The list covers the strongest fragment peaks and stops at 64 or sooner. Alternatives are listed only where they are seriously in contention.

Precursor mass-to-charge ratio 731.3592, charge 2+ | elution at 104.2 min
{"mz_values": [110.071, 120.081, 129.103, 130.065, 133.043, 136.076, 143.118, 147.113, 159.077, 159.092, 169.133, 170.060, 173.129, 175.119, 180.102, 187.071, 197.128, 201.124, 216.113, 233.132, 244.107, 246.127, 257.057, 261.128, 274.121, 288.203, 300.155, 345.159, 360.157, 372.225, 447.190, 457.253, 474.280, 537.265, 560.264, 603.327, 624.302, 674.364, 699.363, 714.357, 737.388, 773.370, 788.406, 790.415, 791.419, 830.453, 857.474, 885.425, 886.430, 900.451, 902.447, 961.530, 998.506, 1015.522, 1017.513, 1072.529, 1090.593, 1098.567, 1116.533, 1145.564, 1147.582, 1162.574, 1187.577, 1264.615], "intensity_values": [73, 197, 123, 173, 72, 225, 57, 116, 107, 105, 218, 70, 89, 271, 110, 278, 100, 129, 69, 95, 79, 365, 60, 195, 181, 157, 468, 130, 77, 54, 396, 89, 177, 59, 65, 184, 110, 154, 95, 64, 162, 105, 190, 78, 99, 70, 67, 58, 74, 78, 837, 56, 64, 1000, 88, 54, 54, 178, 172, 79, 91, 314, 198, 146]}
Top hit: DALM(+15.99)INNAEWLR 99%
Modified residues: oxidation on M4 | Calculated monoisotopic mass: 1460.7082 Da | Precursor error: -3.0 ppm | Intensity explained: 54% | Bonds covered: 10 of 11 | Precursor neutral mass: 1460.704 Da | Order taken from the database: D1-A2
Fragment assignments: 159.077 a2 | 159.092 imm. W | 175.119 y1 | 187.071 b2 | 233.132 int. LM(+15.99)-CO | 261.128 int. LM(+15.99) | 288.203 y2 | 300.155 b3 | 447.190 b4 | 457.253 y3-NH3 | 474.280 y3 | 560.264 b5 | 603.327 y4 | 674.364 y5 | 699.363 parent-CH4SO 2+ | 788.406 y6 | 885.425 y7-NH3 | 902.447 y7 | 998.506 y8-NH3 | 1015.522 y8 | 1098.567 y9-CH4SO | 1162.574 y9

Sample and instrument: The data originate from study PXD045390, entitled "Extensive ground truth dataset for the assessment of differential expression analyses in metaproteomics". The digestion used trypsin. Acquisition: HCD on Orbitrap Exploris 480.